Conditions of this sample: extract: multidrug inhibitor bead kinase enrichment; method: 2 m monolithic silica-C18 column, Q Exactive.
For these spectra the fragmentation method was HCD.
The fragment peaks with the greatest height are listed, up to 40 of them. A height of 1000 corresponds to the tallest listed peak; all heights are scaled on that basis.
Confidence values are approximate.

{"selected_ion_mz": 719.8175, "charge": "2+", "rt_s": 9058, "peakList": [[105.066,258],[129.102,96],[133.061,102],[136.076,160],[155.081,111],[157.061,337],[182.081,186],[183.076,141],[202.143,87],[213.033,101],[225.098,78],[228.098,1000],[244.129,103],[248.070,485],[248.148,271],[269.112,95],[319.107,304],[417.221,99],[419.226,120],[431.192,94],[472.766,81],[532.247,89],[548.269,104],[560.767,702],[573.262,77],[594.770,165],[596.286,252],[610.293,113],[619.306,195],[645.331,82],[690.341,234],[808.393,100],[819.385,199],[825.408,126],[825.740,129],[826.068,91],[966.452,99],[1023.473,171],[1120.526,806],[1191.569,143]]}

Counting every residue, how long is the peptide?
Residue count: 14.

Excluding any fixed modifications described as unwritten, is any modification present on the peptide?
Yep: carbamidomethylation on C2.

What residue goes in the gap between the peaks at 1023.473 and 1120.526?
Gap of 97.053 observed, consistent with residue mass 97.053 for proline (P).

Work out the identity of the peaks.
419.226 y4, 548.269 y5, 619.306 y6, 690.341 y7, 819.385 y8, 966.452 y9, 1023.473 y10, 1120.526 y11, 560.767 y11^2, 1191.569 y12, 596.286 y12^2, 248.070 b2, 319.107 b3, 129.102 y1-H2O, 155.081 int PG, 431.192 int PGFE

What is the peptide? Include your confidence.
SC(+57.02)APGFEAAEGNTK
ID confidence: almost certain

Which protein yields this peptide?
Ephrin type-B receptor 4 (EPHB4, P54760), residues 254 to 267.

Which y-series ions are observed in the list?
y4, y5, y6, y7, y8, y9, y10, y11 and y12.

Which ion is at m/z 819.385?
m/z 819.385 is due to y8, that is, the last 8 residues (EAAEGNTK), charge 1+.